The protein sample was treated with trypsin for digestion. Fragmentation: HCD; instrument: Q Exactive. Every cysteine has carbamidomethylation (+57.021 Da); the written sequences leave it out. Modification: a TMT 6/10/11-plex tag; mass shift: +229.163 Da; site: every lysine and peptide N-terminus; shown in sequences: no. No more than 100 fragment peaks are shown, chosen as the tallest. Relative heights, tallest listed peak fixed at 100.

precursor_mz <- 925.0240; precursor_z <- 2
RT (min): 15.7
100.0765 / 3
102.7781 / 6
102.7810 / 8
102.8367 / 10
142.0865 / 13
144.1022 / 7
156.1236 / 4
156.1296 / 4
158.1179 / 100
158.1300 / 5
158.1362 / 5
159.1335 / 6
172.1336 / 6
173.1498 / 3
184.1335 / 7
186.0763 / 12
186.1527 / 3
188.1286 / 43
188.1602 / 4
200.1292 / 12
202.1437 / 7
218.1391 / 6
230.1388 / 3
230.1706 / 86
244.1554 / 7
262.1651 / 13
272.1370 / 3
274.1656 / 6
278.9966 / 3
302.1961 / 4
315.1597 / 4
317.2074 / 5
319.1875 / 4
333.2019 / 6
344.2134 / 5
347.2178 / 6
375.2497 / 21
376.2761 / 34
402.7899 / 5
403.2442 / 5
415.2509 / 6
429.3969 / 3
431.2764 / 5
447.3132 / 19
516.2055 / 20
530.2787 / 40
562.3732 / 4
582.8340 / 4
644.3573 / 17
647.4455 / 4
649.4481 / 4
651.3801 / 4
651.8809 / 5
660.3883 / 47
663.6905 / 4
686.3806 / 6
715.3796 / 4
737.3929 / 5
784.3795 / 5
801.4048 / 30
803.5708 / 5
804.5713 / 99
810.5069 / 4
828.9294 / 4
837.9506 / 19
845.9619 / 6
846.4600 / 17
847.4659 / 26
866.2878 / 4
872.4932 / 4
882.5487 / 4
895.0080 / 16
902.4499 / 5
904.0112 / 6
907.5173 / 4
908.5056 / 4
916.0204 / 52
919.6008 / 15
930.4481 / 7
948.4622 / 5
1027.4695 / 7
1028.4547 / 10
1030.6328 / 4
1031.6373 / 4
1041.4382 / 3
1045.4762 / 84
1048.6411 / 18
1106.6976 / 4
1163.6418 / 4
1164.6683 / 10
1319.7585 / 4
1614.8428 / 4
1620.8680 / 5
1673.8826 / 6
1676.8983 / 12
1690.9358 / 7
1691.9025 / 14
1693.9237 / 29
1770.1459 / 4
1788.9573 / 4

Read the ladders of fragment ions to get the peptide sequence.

Given a precursor m/z of 925.0240 and a charge of 2+, the neutral mass equals 1848.033 Da.

y fragments, read from the C-terminus, starting with one water and one proton (19.018):
y1 376.2761: +357.2583 = K(+229.16)
y2 447.3132: +71.0371 = A
y3 804.5713: +357.2581 = K(+229.16)
y4 919.6008: +115.0295 = D
y5 1048.6411: +129.0403 = E
y7 1319.7585: +271.1174 = a gap that may be D + R (this step gives no order)
Subtracting the last y ion from MH+: 529.28 = a gap that may be H + Y, or N + W, after taking off the terminal +229.16 (this step gives no order)

b series | from N-terminus | start H+ (1.007):
b1 344.2134: +343.2061 = N with the terminal +229.16
b2 415.2509: +71.0375 = A
b3 530.2787: +115.0278 = D
b4 686.3806: +156.1019 = R
b5 801.4048: +115.0242 = D
b6 930.4481: +129.0433 = E
b7 1045.4762: +115.0281 = D
What remains between the final b ion and the whole peptide (MH+, less water)? 785.55 = an unread stretch

The matching sequence is NADRDEDKAK, which has a calculated mass of 1848.031 Da.

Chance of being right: 0.99
Fragment ions: 804.5713 = y3 | 230.1706 = whole tag | 1045.4762 = b7 | 916.0204 = precursor-18^2 | 660.3883 = y7^2 | 530.2787 = b3 | 376.2761 = y1 | 801.4048 = b5 | 516.2055 = internal-DRDE | 447.3132 = y2 | 1048.6411 = y5 | 919.6008 = y4 | 1028.4547 = b7-17 | 930.4481 = b6 | 1027.4695 = b7-18 | 415.2509 = b2 | 686.3806 = b4 | 344.2134 = b1 | 902.4499 = a6 | 651.8809 = y7-17^2 | 737.3929 = b9^2 | 784.3795 = b5-17 | 1031.6373 = y5-18+i | 1030.6328 = y5-18 | 651.3801 = y7-18^2 | 1319.7585 = y7